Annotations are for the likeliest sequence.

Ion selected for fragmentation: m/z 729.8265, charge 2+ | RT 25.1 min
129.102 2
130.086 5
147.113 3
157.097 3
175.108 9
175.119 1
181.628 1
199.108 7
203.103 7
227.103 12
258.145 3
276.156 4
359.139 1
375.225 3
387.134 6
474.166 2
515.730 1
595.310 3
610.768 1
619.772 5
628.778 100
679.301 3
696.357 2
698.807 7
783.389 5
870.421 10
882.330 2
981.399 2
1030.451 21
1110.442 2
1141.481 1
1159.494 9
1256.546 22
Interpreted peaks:
628.778,y11^2+
1256.546,y11
1030.451,y9
227.103,int(PE)
870.421,y8
175.108,a2
1159.494,y10
199.108,int(TP)
203.103,b2
387.134,int(PEC(cam))
130.086,y1-NH3
783.389,y7
619.772,y11-H2O^2+
276.156,y2
595.310,y5
679.301,y12^2+
375.225,y3
147.113,y1
258.145,y2-H2O
696.357,y6
129.102,y1-H2O
474.166,int(PEC(cam)S)
1141.481,y10-H2O
515.730,y9^2+
Call: TTPEC(cam)SSTGYVEK
P(correct): 99%
Mods: carbamidomethylation on C5
Formula: C60H95N15O25S
Explained intensity: 92%
Residues the ladder does not order: G9-Y10

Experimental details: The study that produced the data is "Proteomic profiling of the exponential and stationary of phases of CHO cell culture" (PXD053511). organism=Cricetulus griseus. Recorded for this sample: strain: CHO-K1GS (non-antibody producing); material: cell pellet; medium: CD FortiCHO with 4 mM L-glutamine; treatment: cycloheximide before harvest; dose: 100 µg/ml for 5 min; time: 96 h (exponential phase). Enzyme used for proteolysis: trypsin. Spectra from Orbitrap Eclipse, fragmentation method HCD.